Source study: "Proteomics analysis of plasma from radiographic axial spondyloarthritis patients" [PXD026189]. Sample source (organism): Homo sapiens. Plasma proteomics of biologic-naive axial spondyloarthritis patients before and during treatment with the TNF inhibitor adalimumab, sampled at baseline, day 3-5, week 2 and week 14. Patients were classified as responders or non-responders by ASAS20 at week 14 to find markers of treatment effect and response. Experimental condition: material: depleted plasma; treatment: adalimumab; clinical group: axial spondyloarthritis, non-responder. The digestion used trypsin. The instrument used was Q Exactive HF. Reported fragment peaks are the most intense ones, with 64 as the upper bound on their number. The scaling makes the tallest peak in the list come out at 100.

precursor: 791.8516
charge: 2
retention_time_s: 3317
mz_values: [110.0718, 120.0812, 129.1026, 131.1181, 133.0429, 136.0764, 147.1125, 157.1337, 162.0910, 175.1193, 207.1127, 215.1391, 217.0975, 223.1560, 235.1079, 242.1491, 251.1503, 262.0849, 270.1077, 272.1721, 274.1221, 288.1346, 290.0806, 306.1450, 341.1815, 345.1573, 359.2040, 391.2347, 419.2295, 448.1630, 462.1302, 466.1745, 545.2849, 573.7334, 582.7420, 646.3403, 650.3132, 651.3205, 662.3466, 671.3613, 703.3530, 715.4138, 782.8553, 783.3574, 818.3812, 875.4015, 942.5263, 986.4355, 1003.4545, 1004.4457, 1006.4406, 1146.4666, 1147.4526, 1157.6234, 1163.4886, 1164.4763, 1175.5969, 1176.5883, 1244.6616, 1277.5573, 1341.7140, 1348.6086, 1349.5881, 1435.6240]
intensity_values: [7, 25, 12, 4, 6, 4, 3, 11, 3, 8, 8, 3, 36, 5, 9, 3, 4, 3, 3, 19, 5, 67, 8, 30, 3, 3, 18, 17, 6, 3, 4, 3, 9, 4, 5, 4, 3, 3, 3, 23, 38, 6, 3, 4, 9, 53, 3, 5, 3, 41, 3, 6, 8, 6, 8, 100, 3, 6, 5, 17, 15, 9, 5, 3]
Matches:
#1 FSAIC(cam)Q(deam)GDGTWSPR (firm)
PTMs: carbamidomethylation on C5 and deamidation on Q6
Chemical formula: C68H99N19O23S
Calculated monoisotopic mass: 1581.6882 Da
Error: +0.3 ppm
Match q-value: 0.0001
Protein: C4b-binding protein alpha chain (C4BPA, P04003)
Location: 405-418
Protein's organism: Homo sapiens
Precursor neutral mass: 1581.689 Da
Annotation: 120.0812: immonium F; 133.0429: immonium C(cam); 175.1193: y1+; 207.1127: a2+; 217.0975: b2-H2O+; 235.1079: b2+; 262.0849: int(C(cam)Q(deam)-CO); 272.1721: y2+; 274.1221: int(IC(cam)); 288.1346: b3-H2O+; 290.0806: int(C(cam)Q(deam)); 306.1450: b3+; 345.1573: int(AIC(cam)); 359.2040: y3+; 391.2347: a4+; 419.2295: b4+; 462.1302: int(C(cam)Q(deam)GD); 545.2849: y4+; 573.7334: y10-H2O++; 582.7420: y10++; 703.3530: y6+; 818.3812: y7+; 875.4015: y8+; 986.4355: y9-H2O+; 1004.4457: y9+; 1146.4666: y10-H2O+; 1147.4526: y10-NH3+; 1164.4763: y10+; 1277.5573: y11+; 1348.6086: y12+; 1435.6240: y13+